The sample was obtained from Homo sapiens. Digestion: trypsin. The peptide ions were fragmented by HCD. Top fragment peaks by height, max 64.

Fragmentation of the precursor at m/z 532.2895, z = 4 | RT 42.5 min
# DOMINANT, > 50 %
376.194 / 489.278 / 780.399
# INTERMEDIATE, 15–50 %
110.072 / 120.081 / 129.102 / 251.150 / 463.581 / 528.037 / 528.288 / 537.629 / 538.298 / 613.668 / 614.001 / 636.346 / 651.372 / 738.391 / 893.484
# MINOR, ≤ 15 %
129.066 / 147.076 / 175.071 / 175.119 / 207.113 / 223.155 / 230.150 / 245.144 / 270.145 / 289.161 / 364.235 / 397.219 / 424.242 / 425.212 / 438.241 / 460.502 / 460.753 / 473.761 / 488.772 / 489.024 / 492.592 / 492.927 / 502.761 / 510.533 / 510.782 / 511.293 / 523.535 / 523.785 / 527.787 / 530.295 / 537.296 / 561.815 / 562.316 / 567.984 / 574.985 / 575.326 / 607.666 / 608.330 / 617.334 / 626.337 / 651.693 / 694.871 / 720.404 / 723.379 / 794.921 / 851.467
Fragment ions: 175.119 is y1; 289.161 is y2; 376.194 is y3; 489.278 is y4; 245.144 is y4^2+; 636.346 is y5; 723.379 is y6; 780.399 is y7; 893.484 is y8; 511.293 is y9^2+; 561.815 is y10^2+; 626.337 is y11^2+; 694.871 is y12^2+; 463.581 is y12^3+; 738.391 is y13^2+; 492.592 is y13^3+; 794.921 is y14^2+; 851.467 is y15^2+; 567.984 is y15^3+; 613.668 is y16^3+; 460.502 is y16^4+; 488.772 is y17^4+; 510.533 is y18^4+; 175.071 is b2; 425.212 is b4; 538.298 is b5; 438.241 is b8^2+; 502.761 is b9^2+; 617.334 is b11^2+; 270.145 is b3-H2O; 720.404 is b7-H2O; 608.330 is b11-H2O^2+; 147.076 is a2; 397.219 is a4; 527.787 is parent-H2O^4+; 528.037 is parent-NH3^4+; 223.155 is int LH-CO; 230.150 is int TK; 251.150 is int LH; 364.235 is int LHL; 110.072 is Imm-H; 120.081 is Imm-F; 460.753 is y16^4+ 13C; 489.024 is y17^4+ 13C; 492.927 is y13^3+ 13C; 510.782 is y18^4+ 13C; 528.288 is parent-NH3^4+ 13C; 562.316 is y10^2+ 13C; 614.001 is y16^3+ 13C
Match: SSLHLLSHETKIGSFLSNR (high)
Modified residues: none | Elemental formula: C93H152N28O29 | Calculated monoisotopic mass: 2125.1280 Da | Error: +0.4 ppm | Share of listed intensity explained: 85% | From protein: Centrosomal protein 43 (CEP43, O95684) | Species: Homo sapiens | Precursor neutral mass: 2125.129 Da | Residues the ladder does not order: none